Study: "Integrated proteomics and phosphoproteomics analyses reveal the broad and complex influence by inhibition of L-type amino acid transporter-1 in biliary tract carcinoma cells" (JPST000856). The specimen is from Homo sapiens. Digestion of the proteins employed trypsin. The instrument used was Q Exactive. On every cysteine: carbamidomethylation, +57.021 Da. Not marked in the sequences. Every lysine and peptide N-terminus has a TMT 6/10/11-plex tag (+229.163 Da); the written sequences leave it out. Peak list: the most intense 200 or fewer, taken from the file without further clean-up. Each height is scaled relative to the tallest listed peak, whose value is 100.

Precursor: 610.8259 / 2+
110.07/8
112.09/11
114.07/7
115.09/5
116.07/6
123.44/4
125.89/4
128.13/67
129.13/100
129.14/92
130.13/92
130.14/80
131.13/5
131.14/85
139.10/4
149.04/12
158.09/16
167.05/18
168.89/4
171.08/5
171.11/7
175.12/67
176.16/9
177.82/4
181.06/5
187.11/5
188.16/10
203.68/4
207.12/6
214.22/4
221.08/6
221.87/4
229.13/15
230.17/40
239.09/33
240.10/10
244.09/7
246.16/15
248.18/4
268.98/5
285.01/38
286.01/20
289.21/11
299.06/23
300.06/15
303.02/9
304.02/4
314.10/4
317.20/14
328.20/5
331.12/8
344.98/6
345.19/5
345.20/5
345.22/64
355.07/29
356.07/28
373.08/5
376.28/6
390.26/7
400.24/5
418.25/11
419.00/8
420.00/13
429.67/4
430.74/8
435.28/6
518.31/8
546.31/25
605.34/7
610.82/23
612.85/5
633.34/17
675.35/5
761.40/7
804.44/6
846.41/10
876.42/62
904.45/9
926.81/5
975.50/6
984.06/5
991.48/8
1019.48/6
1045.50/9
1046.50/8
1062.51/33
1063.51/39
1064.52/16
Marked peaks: 112.09 -> imm(R-NH3), 128.13 -> reporter, 129.13 -> reporter, 129.14 -> reporter, 130.13 -> reporter, 130.14 -> reporter, 131.13 -> reporter, 131.14 -> reporter, 158.09 -> y1-NH3, 171.11 -> internal VA, 175.12 -> y1, 229.13 -> y2-NH3, 230.17 -> tag ion, 244.09 -> internal QD, 246.16 -> y2, 289.21 -> a1, 317.20 -> b1, 328.20 -> y3-NH3, 331.12 -> internal SQD, 345.22 -> y3, 390.26 -> a2, 400.24 -> b2-H2O, 418.25 -> b2, 518.31 -> a3, 546.31 -> b3, 605.34 -> a4, 610.82 -> precursor²⁺, 633.34 -> b4, 675.35 -> y6, 761.40 -> b5, 876.42 -> b6, 904.45 -> y8, 975.50 -> b7
Call: STQSQDVAR
Confidence in the match: 99%
Not ruled out: nothing close
Molecular formula: C46[13C]4H86N15[15N]O19 | Mass error: +1.0 ppm | Cleavages seen: 8 of 8 | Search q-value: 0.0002 | From protein: Bone morphogenetic protein 6 (BMP6, P22004) | Neutral mass: 1219.637 Da | Order not fixed by the main ion series: none